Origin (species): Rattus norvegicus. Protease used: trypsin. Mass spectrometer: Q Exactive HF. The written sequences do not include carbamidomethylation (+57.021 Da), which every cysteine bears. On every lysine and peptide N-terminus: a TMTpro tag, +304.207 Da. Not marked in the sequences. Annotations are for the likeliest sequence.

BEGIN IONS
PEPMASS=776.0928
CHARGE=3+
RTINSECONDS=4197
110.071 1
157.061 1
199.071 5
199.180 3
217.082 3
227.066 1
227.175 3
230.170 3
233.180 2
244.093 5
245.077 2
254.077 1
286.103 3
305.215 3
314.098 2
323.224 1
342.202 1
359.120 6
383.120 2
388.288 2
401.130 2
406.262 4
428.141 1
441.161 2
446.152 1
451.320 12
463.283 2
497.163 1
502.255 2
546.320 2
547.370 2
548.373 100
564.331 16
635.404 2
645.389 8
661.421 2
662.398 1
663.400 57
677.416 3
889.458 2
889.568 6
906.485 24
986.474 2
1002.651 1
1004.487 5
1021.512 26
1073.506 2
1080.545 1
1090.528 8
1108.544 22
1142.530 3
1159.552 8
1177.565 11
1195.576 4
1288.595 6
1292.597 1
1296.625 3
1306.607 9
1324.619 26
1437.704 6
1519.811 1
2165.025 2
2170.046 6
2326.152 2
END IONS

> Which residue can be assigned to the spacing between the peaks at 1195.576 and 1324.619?
Subtraction gives 129.043, which matches the residue mass of glutamate (E) (129.043).

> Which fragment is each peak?
548.373 = y2; 663.400 = b4; 1324.619 = b10; 1021.512 = b7; 906.485 = b6; 1108.544 = b8; 564.331 = b3; 451.320 = y1; 1177.565 = b9-H2O; 1306.607 = b10-H2O; 1090.528 = b8-H2O; 645.389 = b4-H2O; 889.568 = y5; 359.120 = NED internal; 1437.704 = b11; 1004.487 = b7-NH3; 244.093 = NE internal; 199.071 = SE-H2O internal; 406.262 = b1; 1195.576 = b9; 199.180 = II-CO internal; 305.215 = whole tag; 217.082 = SE internal; 1296.625 = a10; 227.175 = II internal; 635.404 = a4; 546.320 = b3-H2O; 463.283 = b2; 889.458 = b6-NH3; 245.077 = ED internal; 342.202 = ILD internal; 446.152 = NEDS internal; 1080.545 = a8; 1002.651 = y6; 227.066 = ED-H2O internal

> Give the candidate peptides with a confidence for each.
TGTVNEDSSEIILDPK [confident]

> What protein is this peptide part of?
Potassium/sodium hyperpolarization-activated cyclic nucleotide-gated channel 1 (Hcn1, Q9JKB0), residues 185 to 200.

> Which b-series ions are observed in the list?
b1, b2, b3, b4, b6, b7, b8, b9, b10 and b11.

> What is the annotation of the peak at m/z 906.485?
Identity of m/z 906.485: b6 - the first 6 residues (TGTVNE), charge 1+.

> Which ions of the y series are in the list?
y1, y2, y5 and y6.